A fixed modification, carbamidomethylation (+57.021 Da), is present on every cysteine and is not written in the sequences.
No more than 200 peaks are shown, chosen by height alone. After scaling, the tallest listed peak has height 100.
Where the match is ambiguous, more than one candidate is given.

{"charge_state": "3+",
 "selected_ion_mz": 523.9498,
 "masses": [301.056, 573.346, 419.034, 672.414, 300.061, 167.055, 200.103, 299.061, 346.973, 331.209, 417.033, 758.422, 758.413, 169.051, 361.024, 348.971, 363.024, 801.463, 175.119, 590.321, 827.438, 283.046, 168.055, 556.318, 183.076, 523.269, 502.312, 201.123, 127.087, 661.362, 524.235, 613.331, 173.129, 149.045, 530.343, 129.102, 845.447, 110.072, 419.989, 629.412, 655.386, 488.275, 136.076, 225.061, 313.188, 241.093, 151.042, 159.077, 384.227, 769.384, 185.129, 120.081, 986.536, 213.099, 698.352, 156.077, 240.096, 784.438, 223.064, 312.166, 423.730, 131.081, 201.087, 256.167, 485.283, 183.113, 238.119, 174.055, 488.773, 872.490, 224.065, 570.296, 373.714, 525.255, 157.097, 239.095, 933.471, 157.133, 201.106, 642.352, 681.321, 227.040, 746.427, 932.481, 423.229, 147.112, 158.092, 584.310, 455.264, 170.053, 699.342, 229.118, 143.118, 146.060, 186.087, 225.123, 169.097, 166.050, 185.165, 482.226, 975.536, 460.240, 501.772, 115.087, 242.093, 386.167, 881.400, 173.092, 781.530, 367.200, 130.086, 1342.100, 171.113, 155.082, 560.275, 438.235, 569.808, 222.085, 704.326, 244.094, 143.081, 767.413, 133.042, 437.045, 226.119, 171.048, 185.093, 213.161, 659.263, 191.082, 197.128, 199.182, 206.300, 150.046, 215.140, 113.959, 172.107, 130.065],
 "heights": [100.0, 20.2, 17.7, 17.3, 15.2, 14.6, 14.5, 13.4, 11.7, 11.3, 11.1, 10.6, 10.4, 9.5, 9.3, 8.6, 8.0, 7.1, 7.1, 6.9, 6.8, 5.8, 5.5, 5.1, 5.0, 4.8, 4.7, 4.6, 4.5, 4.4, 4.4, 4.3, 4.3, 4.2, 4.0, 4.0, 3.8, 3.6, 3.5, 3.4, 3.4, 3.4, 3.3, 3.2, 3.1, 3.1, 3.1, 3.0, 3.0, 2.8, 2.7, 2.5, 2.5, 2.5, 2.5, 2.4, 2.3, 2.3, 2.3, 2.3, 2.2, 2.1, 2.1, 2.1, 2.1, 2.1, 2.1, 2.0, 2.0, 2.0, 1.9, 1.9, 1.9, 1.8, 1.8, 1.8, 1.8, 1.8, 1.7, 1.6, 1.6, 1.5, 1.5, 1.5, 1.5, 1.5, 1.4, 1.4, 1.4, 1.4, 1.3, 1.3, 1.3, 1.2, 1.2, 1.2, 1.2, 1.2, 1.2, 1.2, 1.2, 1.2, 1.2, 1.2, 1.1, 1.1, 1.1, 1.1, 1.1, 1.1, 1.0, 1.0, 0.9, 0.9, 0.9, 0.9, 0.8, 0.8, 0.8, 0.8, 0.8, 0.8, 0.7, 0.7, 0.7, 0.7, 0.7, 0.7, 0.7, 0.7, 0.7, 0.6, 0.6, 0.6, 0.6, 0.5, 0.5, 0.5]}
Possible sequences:
1. AQLAAENAEVAK[Carbamyl]GVR	highly likely
Formula: C65H112N22O23 | Monoisotopic mass: 1568.8271 Da | Intensity explained: 23% | Backbone bonds with an ion: 12 of 14 | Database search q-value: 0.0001 | Protein's organism: Pseudomonas aeruginosa | Precursor neutral mass: 1568.828 Da | Order taken from the database: A1-Q2, G13-V14
Marked peaks:
- y1-NH3, 158.09
- a2, 172.11
- y1, 175.12
- b2-NH3, 183.08
- b2, 200.10
- b2 iso1, 201.11
- int(LAA), 256.17
- b3, 313.19
- y3, 331.21
- b4-NH3, 367.20
- b4, 384.23
- int(AAEN), 386.17
- b5-NH3, 438.24
- b5, 455.26
- y4-NH3, 485.28
- y4, 502.31
- y5-NH3, 556.32
- y5, 573.35
- b6, 584.31
- y6-NH3, 655.39
- y6, 672.41
- b7-NH3, 681.32
- b7, 698.35
- b8, 769.38
- y7-NH3, 784.44
- y7, 801.46
- y8, 872.49
- b9-NH3, 881.40
- y9, 986.54

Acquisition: Origin (species): Pseudomonas aeruginosa BWHPSA046. Conditions of this sample: strain: PAO1; material: total cell lysate; extract: streptavidin enrichment of desthiobiotin-clicked proteins. The proteins had been digested by trypsin. Instrument for these spectra: Q Exactive Plus. The software merged each recognised isotope cluster into one peak at charge 1.